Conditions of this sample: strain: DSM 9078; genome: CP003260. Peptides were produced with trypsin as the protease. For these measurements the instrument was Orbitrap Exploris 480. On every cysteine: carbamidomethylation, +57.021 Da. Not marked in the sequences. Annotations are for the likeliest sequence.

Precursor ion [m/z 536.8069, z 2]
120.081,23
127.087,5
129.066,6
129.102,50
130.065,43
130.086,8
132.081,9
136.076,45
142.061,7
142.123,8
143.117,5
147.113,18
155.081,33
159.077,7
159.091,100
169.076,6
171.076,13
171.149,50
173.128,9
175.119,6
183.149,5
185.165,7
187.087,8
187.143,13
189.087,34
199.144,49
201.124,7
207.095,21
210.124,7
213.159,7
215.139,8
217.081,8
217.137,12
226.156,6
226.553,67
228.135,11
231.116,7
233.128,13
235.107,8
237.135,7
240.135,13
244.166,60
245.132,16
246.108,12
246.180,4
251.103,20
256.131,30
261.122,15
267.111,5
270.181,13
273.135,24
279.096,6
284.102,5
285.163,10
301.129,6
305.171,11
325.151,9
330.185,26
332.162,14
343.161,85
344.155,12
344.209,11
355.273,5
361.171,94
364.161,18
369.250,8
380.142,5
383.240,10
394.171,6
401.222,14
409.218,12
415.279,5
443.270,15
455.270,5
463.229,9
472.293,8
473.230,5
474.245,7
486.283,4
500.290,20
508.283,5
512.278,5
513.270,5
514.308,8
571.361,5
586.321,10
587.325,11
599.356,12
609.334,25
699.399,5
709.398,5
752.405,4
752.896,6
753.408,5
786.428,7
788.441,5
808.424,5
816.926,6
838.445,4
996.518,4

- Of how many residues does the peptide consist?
  11 residues.

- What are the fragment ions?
  171.149 a2
189.087 y2-H2O
199.144 b2
207.095 y2
246.108 y3-H2O
256.131 internal PGT
270.181 internal LVG
330.185 b3
343.161 y4-H2O
361.171 y4
401.222 internal MLVG
443.270 b4
513.270 y6-H2O
571.361 a6
599.356 b6

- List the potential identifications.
  VVMLVGIPGTS - 0.99

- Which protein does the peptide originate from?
  Monosaccharide ABC transporter substrate-binding protein, CUT2 family (Ferpe_0154, H9U9W4), residues 144 to 154.

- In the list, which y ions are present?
  y2 and y4.

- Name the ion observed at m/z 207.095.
  m/z: 207.095 | Ion: y2 | Description: the last 2 residues (TS), charge 1+